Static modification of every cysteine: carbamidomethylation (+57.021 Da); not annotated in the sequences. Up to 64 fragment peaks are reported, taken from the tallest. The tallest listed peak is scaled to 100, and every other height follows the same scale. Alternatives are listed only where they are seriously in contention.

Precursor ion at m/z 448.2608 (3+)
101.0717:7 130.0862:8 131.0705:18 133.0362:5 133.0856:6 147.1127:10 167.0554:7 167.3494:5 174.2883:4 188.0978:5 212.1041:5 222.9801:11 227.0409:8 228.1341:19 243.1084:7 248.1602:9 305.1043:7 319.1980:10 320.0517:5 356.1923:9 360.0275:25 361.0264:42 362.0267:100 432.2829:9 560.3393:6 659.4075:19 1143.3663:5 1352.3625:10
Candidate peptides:
  QNLQTVVQIATK	0.99
Modified residues: none | Molecular formula: C58H103N17O19 | Theoretical neutral mass: 1341.7616 Da | Backbone bonds with an ion: 8 of 11 | Source protein: Clathrin heavy chain (SMACR_05963, A0A8S8ZQY1) | Protein positions: 684-695 | Organism: Sordaria macrospora | Measured neutral mass: 1341.761 Da | Stretches of unproven order: Q1-N2, Q4-V6
Ion assignments: a1 at 101.0717; y1-NH3 at 130.0862; y1 at 147.1127; b2 at 243.1084; y2 at 248.1602; y3 at 319.1980; b3 at 356.1923; y4 at 432.2829; y5 at 560.3393; y6 at 659.4075

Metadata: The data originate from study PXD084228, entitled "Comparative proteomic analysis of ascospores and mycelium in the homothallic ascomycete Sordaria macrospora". Sample origin: Sordaria macrospora. The sample: genotype: wild type; medium: SWG medium. Proteolytic enzyme: trypsin. Spectra from Q Exactive HF, fragmentation method HCD.